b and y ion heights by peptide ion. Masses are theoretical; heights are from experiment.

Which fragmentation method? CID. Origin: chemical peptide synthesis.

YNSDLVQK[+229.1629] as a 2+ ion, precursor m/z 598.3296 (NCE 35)
    [278.114, 8] b2
    [358.747, 3] y4(2+)
    [365.146, 4] b3
    [376.276, 54] y1
    [416.260, 2] y5(2+)
    [459.777, 5] y6(2+)
    [480.173, 8] b4
    [504.334, 100] y2
    [516.798, 4] y7(2+)
    [593.257, 2] b5
    [603.403, 13] y3
    [692.325, 36] b6
    [716.487, 12] y4
    [820.384, 15] b7
    [831.514, 6] y5
    [918.546, 19] y6

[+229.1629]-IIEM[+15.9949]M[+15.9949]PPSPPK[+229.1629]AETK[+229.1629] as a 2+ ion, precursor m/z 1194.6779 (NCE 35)
    [343.254, 2] b1
    [376.276, 3] y1
    [456.338, 5] b2
    [477.323, 7] y2
    [585.381, 16] b3
    [606.366, 2] y3
    [614.887, 2] y7(2+)
    [658.403, 1] y8(2+)
    [677.403, 7] y4
    [732.416, 13] b4
    [755.456, 12] y10(2+)
    [828.973, 2] y11(2+)
    [856.480, 1] b11(2+)
    [879.452, 29] b5
    [891.999, 4] b12(2+)
    [902.491, 3] y12(2+)
    [956.520, 3] b13(2+)
    [967.012, 3] y13(2+)
    [976.505, 3] b6
    [1007.044, 3] b14(2+)
    [1023.554, 10] y14(2+)
    [1034.661, 3] y5
    [1131.714, 98] y6
    [1160.589, 19] b8
    [1228.767, 58] y7
    [1315.799, 7] y8
    [1412.851, 12] y9
    [1509.904, 100] y10
    [1656.939, 8] y11
    [1711.953, 3] b11
    [1782.990, 2] b12
    [1803.975, 6] y12
    [1912.032, 4] b13
    [1933.017, 4] y13

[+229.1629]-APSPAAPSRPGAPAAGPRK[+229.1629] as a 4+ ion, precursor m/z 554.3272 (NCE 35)
    [301.207, 10] b1
    [376.276, 3] y1
    [384.235, 2] y10(3+)
    [463.293, 2] y7(2+)
    [485.292, 4] b3
    [497.630, 3] y13(3+)
    [498.811, 1] y8(2+)
    [521.309, 2] y14(3+)
    [527.322, 3] y9(2+)
    [532.806, 15] b9(2+)
    [575.848, 44] y10(2+)
    [577.339, 11] y16(3+)
    [606.350, 3] y17(3+)
    [613.678, 2] b18(3+)
    [629.430, 2] y3
    [638.701, 100] y18(3+)
    [645.362, 4] b12(2+)
    [653.382, 7] b5
    [686.451, 47] y4
    [697.415, 2] y12(2+)
    [724.419, 11] b6
    [729.407, 4] b14(2+)
    [745.941, 2] y13(2+)
    [764.925, 8] b15(2+)
    [793.436, 2] b16(2+)
    [865.505, 3] y16(2+)

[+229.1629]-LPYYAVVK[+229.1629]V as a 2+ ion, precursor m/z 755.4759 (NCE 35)
    [343.254, 43] b1
    [440.307, 3] b2
    [475.344, 13] y2
    [574.413, 14] y3
    [584.352, 3] y8(2+)
    [603.370, 4] b3
    [673.481, 9] y4
    [696.936, 32] b8(2+)
    [744.518, 10] y5
    [766.434, 4] b4
    [837.471, 6] b5
    [907.581, 7] y6
    [936.539, 5] b6
    [1035.608, 7] b7
    [1070.645, 3] y7
    [1167.698, 100] y8